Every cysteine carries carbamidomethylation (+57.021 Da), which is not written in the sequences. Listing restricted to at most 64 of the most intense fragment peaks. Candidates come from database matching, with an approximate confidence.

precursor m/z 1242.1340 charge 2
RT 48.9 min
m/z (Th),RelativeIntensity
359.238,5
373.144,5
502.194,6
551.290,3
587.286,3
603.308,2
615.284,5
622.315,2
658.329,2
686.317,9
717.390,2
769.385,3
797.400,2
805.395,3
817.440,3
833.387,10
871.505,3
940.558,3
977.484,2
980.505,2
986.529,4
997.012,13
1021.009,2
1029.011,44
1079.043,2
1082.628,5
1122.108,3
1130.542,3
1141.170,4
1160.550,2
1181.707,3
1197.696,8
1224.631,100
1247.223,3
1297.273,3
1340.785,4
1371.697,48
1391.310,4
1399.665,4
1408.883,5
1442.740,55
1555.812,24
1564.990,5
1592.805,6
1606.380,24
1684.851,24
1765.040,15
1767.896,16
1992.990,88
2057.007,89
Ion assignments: 1224.631 (y10), 2057.007 (y18), 1442.740 (y12), 1371.697 (y11), 1029.011 (y18++), 1684.851 (y14), 1555.812 (y13), 1767.896 (b16), 997.012 (y18-CH4SO++), 502.194 (int(PGAM[+15.9949]E)), 359.238 (y3), 615.284 (int(PGAM[+15.9949]EL)), 817.440 (y7), 603.308 (y5), 980.505 (y8)
Suggested sequence: LDVVPGAM[+15.9949]ELAFPFYTLEDAIR, 99%
Precursor mass error: +3.2 ppm; Backbone bonds with an ion: 11 of 21; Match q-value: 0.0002

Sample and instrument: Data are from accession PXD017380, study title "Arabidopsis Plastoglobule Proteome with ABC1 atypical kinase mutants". The origin of the sample is Arabidopsis thaliana. Conditions of this sample: strain: Col-0; time: 2.5 weeks growth; medium: soil, 16 hour photoperiod. The protease here was trypsin. The measurements were made on Q Exactive.